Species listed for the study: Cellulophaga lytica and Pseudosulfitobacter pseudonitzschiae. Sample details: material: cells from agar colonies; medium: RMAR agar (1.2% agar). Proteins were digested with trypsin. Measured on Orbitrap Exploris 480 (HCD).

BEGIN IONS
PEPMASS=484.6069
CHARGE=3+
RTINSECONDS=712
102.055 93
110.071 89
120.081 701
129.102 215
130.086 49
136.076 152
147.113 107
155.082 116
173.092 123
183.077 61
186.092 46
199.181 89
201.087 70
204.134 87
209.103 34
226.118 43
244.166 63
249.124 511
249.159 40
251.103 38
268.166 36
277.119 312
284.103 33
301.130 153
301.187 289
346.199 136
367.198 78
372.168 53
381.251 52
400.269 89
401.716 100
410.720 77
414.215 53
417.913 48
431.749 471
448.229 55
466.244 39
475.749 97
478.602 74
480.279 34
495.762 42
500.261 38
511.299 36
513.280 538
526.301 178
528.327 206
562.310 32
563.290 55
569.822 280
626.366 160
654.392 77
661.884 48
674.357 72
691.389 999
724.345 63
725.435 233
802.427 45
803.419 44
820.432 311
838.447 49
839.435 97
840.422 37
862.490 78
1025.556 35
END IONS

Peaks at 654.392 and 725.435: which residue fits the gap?
Gap of 71.043 observed, consistent with residue mass 71.037 for alanine (A).

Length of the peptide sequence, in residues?
Peptide length = 13 residues.

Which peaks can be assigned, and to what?
147.113: y1
204.134: y2
301.187: y3
526.301: y5
654.392: y6
725.435: y7
862.490: y8
431.749: y8 2+
1025.556: y9
513.280: y9 2+
569.822: y10 2+
626.366: y11 2+
417.913: y11 3+
661.884: y12 2+
201.087: b2
129.102: y1-H2O
130.086: y1-NH3
183.077: b2-H2O
102.055: a1
173.092: a2
478.602: precursor-H2O 3+
372.168: internal-YHA
414.215: internal-IYH
500.261: internal-YHAK
110.071: immonium H
136.076: immonium Y

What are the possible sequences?
* EALIYHAKPQPGK (very strong, 99%)
Likely co-fragmented peptide: FEYQRPK [z=2] - y2 244.166, b2 277.119, y3 400.269, y4 528.327, y5 691.389, b5 724.345, y6 820.432